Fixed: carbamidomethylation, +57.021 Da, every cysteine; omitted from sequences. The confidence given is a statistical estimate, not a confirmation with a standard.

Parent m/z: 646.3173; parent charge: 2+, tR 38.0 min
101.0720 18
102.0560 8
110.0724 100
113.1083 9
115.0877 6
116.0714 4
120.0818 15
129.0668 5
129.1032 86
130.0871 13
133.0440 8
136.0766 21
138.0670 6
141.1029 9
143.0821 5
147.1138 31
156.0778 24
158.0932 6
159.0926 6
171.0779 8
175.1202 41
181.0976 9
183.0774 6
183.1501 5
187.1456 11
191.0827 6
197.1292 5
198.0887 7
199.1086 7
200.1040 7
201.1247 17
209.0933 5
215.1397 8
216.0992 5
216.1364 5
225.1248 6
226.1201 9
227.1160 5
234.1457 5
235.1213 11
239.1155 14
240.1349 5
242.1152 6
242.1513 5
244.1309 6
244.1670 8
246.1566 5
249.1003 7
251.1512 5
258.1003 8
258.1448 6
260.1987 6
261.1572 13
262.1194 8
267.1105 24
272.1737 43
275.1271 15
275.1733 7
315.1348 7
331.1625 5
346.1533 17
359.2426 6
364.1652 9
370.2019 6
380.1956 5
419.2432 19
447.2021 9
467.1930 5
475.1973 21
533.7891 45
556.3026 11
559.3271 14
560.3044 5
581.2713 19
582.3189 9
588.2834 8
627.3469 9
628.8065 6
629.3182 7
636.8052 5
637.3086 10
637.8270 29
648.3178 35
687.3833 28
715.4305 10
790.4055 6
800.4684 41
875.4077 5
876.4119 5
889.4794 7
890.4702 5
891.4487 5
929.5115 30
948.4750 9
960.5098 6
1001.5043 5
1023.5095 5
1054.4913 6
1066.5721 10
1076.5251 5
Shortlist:
  QSQGTYAHPFR (confidence 0.95)
Modified residues: none
Chemical formula: C57H82N18O17
Calculated mass: 1290.6105 Da
Precursor mass error: +7.4 ppm
Explained intensity: 23%
Bond coverage: 8 of 10
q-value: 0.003
Source protein: Mitochondrial thiamine pyrophosphate carrier 1 (CAALFM_C209510CA, Q59YC3)
Residues: 513-523
Organism: Candida albicans
Order taken from the database: Q1-S2, P9-F10
Ion assignments: 101.0720 a1; 110.0724 immonium H; 120.0818 immonium F; 136.0766 immonium Y; 158.0932 y1-NH3; 175.1202 y1; 198.0887 b2-H2O; 216.0992 b2; 419.2432 y3; 556.3026 y4; 627.3469 y5; 637.3086 prec-H2O^2; 790.4055 y6; 891.4487 y7; 948.4750 y8; 1076.5251 y9

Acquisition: Sample species: Candida albicans. Conditions of this sample: material: isolated mitochondria; extract: FASP trypsin digest. Proteins were subjected to digestion with trypsin. Acquired on LTQ Orbitrap Elite with HCD.